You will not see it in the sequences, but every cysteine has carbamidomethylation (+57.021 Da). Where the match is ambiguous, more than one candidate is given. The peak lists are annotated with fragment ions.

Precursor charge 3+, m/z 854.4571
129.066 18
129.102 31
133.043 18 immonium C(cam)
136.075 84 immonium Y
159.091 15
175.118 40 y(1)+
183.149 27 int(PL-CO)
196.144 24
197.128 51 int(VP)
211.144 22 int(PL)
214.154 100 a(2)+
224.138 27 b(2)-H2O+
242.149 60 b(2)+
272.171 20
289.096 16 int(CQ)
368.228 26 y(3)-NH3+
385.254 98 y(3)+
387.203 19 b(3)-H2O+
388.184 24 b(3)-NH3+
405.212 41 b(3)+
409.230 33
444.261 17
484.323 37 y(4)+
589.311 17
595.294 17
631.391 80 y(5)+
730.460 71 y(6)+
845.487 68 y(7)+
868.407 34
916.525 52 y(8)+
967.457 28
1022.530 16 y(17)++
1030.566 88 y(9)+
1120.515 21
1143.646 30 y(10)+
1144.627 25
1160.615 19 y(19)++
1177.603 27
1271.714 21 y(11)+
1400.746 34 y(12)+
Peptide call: QLYLCQNKIEQLNADVFVPLR
Assignment confidence: 99%
Matched intensity: 78%
Measured neutral mass: 2560.349 Da
Residues whose order the peaks leave open: Q1-L2, C5-I9, P19-L20

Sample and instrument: Biological source: Homo sapiens. Fragmentation mode: HCD.